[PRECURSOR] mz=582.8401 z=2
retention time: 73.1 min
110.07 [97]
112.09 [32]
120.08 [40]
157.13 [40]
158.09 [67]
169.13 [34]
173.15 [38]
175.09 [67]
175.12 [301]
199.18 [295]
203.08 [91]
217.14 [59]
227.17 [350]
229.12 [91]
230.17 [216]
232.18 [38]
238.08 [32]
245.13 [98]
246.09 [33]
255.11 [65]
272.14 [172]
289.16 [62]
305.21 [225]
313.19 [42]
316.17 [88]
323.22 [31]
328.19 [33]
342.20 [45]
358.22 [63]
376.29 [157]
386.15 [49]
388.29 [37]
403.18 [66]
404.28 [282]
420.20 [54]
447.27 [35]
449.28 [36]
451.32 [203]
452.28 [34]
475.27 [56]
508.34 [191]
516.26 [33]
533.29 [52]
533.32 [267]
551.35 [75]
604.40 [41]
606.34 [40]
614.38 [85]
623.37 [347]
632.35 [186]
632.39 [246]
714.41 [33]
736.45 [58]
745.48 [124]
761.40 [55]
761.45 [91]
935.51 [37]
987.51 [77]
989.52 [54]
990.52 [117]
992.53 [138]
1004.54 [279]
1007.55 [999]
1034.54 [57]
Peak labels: R-NH3 immonium = 112.09 | y_1-NH3 = 158.09 | y_1 = 175.12 | y_2-NH3 = 272.14 | y_2 = 289.16 | intact tag = 305.21 | int. EVL = 342.20 | a_1 = 376.29 | y_3-NH3 = 403.18 | b_1 = 404.28 | y_3 = 420.20 | y_4-NH3 = 516.26 | y_4 = 533.29 | b_2 = 533.32 | a_3 = 604.40 | b_3-H2O = 614.38 | y_5 = 632.35 | b_3 = 632.39 | b_4 = 745.48 | y_6 = 761.40
Putative peptide: [TMTpro]-VEVLMNR - 99%
Molecular formula: C44[13C]7H90N12[15N]2O14S; Precursor mass error: -0.1 ppm; Share of listed intensity explained: 34%; Backbone bonds with an ion: 6 of 6; Protein: Lysyl oxidase homolog 4 (Loxl4, Q924C6); Position in protein: 325-331; Neutral mass: 1163.666 Da; Residues the ladder does not order: none

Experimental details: Sample species: Mus musculus. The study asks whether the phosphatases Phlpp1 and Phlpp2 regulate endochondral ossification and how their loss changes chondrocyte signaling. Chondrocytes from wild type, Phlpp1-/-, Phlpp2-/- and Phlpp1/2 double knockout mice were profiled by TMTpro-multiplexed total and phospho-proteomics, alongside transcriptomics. The sample: material: chondrocytes; extract: total protein (unenriched); fraction: 09. Enzyme used for proteolysis: trypsin. The instrument was Orbitrap Fusion Lumos.